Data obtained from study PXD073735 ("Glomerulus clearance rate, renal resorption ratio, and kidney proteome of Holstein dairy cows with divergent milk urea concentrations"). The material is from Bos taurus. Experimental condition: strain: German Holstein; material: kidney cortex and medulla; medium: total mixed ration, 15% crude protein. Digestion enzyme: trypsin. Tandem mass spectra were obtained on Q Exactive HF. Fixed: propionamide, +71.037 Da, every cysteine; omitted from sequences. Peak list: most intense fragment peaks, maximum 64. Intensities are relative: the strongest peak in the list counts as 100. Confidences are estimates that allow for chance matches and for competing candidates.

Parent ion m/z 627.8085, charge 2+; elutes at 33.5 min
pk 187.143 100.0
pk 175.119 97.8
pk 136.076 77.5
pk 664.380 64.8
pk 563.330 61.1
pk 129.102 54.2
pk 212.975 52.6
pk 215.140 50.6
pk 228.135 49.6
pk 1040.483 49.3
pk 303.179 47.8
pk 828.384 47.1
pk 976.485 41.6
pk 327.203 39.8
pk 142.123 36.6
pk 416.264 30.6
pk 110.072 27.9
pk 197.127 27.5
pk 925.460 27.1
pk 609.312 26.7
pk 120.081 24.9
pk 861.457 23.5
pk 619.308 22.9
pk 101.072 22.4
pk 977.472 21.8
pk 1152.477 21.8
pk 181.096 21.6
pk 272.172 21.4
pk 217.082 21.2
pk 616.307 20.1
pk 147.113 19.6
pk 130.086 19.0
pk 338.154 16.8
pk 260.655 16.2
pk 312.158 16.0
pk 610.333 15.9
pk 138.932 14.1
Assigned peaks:
* 175.119 = y1
* 303.179 = y2
* 416.264 = y3
* 563.330 = y4
* 664.380 = y5
* 925.460 = y7
* 1040.483 = y8
* 215.140 = b2
* 861.457 = y7-CH4SO
* 976.485 = y8-CH4SO
* 197.127 = b2-H2O
* 312.158 = b3-H2O
* 187.143 = a2
* 217.082 = int(TD)
* 101.072 = Q immonium
* 120.081 = F immonium
Best candidate: LTDNM(ox)TFIQR
Confidence: almost certain
Formula: C53H87N15O18S
Calculated monoisotopic mass: 1253.6074 Da
Mass error: -4.0 ppm
Matched intensity: 52%
Bond coverage: 7 of 9
Taxon: Bos taurus